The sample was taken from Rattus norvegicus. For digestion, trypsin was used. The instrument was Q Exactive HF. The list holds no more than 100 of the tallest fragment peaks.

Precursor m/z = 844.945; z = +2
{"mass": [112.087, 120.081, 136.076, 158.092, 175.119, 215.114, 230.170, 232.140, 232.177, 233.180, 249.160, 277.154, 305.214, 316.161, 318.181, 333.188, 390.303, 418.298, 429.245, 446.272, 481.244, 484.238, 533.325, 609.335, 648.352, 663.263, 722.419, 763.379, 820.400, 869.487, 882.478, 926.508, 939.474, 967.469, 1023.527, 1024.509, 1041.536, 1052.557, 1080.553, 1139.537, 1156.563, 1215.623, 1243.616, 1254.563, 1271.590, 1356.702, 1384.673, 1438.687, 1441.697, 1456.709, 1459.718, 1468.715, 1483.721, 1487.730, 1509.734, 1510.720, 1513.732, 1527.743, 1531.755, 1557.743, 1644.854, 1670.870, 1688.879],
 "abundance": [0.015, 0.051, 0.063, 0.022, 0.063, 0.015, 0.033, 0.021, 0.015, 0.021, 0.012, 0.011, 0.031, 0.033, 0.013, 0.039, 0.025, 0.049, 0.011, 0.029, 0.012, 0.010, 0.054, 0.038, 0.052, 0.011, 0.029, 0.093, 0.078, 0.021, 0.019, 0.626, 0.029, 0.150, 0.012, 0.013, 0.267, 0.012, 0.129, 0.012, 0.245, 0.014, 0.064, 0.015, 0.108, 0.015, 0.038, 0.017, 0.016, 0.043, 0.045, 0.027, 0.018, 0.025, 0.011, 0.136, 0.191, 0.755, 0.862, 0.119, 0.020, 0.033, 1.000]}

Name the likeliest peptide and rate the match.
1. (tmtpro)-LDDDGFLYITGR: 0.99

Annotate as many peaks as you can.
m/z 175.119: y1
m/z 232.140: y2
m/z 333.188: y3
m/z 446.272: y4
m/z 609.335: y5
m/z 722.419: y6
m/z 869.487: y7
m/z 926.508: y8
m/z 1041.536: y9
m/z 1156.563: y10
m/z 1271.590: y11
m/z 418.298: b1
m/z 533.325: b2
m/z 648.352: b3
m/z 763.379: b4
m/z 820.400: b5
m/z 967.469: b6
m/z 1080.553: b7
m/z 1243.616: b8
m/z 1356.702: b9
m/z 158.092: y1-NH3
m/z 215.114: y2-NH3
m/z 316.161: y3-NH3
m/z 429.245: y4-NH3
m/z 1023.527: y9-H2O
m/z 1024.509: y9-NH3
m/z 1139.537: y10-NH3
m/z 1254.563: y11-NH3
m/z 390.303: a1
m/z 939.474: a6
m/z 1052.557: a7
m/z 1215.623: a8
m/z 1688.879: precursor
m/z 249.160: int LY-CO
m/z 277.154: int LY
m/z 318.181: int GFL
m/z 481.244: int GFLY
m/z 112.087: imm. R-NH3
m/z 120.081: imm. F
m/z 136.076: imm. Y
m/z 305.214: intact tag